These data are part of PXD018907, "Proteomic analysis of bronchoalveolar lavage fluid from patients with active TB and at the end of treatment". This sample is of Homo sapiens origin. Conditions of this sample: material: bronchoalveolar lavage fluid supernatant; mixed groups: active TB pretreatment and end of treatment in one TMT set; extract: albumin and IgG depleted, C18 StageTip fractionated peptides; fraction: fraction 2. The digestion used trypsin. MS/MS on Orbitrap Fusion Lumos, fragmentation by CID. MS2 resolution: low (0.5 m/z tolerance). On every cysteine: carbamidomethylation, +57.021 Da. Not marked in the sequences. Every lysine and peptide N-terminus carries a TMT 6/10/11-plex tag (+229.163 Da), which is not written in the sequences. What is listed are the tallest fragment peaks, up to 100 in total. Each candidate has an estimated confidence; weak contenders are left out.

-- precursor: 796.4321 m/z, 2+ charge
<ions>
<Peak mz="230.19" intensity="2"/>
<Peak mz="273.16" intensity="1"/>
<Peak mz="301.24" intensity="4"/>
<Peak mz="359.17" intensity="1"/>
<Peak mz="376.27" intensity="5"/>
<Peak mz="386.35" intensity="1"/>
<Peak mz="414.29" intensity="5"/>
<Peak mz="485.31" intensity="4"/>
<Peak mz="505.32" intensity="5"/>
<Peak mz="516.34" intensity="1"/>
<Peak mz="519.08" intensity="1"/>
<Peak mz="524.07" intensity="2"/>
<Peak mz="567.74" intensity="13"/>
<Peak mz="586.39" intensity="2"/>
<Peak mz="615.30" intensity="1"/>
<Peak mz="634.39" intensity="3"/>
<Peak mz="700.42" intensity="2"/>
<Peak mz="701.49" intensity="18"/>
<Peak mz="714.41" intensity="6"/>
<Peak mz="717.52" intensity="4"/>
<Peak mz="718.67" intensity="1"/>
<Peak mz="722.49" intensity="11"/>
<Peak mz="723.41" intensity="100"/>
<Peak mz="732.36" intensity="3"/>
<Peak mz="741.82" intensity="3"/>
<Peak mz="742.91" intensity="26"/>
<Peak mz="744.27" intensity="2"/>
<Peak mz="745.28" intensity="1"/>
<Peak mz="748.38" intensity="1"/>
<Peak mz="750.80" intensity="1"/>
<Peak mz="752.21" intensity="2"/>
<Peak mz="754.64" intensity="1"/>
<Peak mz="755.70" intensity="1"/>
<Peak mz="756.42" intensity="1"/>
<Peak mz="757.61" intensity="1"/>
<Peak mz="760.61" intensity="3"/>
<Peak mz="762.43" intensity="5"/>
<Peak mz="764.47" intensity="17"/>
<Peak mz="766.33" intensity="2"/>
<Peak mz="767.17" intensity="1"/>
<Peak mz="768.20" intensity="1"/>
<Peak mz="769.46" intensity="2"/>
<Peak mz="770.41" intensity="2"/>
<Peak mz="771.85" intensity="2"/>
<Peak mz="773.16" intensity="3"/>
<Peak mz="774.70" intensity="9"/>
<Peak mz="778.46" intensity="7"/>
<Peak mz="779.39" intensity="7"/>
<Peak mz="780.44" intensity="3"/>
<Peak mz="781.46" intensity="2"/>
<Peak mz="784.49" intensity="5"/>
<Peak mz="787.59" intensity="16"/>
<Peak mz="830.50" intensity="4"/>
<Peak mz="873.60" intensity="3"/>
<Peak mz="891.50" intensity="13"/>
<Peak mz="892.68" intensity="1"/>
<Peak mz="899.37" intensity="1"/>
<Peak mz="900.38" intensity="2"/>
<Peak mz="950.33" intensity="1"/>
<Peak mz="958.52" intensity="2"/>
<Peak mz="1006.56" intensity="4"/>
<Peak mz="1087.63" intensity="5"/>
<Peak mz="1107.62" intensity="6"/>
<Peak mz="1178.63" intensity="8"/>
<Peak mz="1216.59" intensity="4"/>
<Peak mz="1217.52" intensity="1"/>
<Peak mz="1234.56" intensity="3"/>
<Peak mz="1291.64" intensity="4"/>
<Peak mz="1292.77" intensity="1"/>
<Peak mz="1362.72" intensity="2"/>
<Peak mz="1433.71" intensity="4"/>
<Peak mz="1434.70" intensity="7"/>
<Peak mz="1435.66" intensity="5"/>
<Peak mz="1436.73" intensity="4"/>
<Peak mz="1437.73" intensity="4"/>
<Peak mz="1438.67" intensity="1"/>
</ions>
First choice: ALATDEQEEK, probability 99%
Molecular formula: C62[13C]8H116N14[15N]2O25
Monoisotopic mass: 1590.8507 Da
Backbone bonds with an ion: 9 of 9
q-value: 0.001
Taxon: Homo sapiens
Specificity: one end was not made by the enzyme
Residues the ladder does not order: none
Fragment assignments: 701.49 is b5, 787.59 is precursor-H2O++, 891.50 is y5, 1178.63 is y8, 1107.62 is y7, 376.27 is y1, 505.32 is y2, 762.43 is y4, 1087.63 is b8, 414.29 is b2, 301.24 is b1, 485.31 is b3, 1216.59 is b9, 1006.56 is y6, 1291.64 is y9, 830.50 is b6, 634.39 is y3, 873.60 is y5-H2O, 586.39 is b4, 958.52 is b7, 892.68 is y5 13C, 1217.52 is b9 13C, 1292.77 is y9 13C